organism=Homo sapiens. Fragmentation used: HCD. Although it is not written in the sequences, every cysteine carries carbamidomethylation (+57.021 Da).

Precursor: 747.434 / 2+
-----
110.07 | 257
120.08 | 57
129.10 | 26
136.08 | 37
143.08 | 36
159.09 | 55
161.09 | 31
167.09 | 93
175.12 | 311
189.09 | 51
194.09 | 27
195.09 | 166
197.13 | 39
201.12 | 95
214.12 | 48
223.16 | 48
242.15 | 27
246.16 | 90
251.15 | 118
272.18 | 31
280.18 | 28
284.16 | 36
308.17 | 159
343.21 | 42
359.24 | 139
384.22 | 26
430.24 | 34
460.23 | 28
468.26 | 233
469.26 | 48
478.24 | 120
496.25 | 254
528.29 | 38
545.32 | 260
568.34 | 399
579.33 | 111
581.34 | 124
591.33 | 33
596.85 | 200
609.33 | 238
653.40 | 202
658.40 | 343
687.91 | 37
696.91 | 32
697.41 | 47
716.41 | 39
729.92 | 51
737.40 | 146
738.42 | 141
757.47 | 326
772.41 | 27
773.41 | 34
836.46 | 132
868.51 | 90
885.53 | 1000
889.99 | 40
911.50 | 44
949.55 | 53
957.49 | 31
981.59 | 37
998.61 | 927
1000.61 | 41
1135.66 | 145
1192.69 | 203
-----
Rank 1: TSLGHLQVLWLAR [0.99]
Modified residues: none | Chemical formula: C69H112N20O17 | Matched intensity: 89% | Cleavages seen: 12 of 12 | Protein's organism: Homo sapiens | Precursor neutral mass: 1492.853 Da
Assigned peaks: 110.07 (immonium H) | 159.09 (immonium W) | 161.09 (a2+) | 167.09 (int. GH-CO) | 175.12 (y1+) | 189.09 (b2+) | 195.09 (int. GH) | 201.12 (int. SL) | 223.16 (int. HL-CO) | 242.15 (int. LQ) | 246.16 (y2+) | 251.15 (int. HL) | 284.16 (b3-H2O+) | 308.17 (int. LGH) | 359.24 (y3+) | 468.26 (a5+) | 478.24 (b5-H2O+) | 496.25 (b5+) | 528.29 (y4-NH3+) | 545.32 (y4+) | 568.34 (y9++) | 581.34 (a6+) | 591.33 (b6-H2O+) | 596.85 (y10++) | 609.33 (b6+) | 653.40 (y11++) | 658.40 (y5+) | 687.91 (y12-H2O++) | 696.91 (y12++) | 697.41 (y12++ 13C) | 737.40 (b7+) | 738.42 (precursor-H2O++) | 757.47 (y6+) | 836.46 (b8+) | 868.51 (y7-NH3+) | 885.53 (y7+) | 949.55 (b9+) | 981.59 (y8-NH3+) | 998.61 (y8+) | 1135.66 (y9+) | 1192.69 (y10+)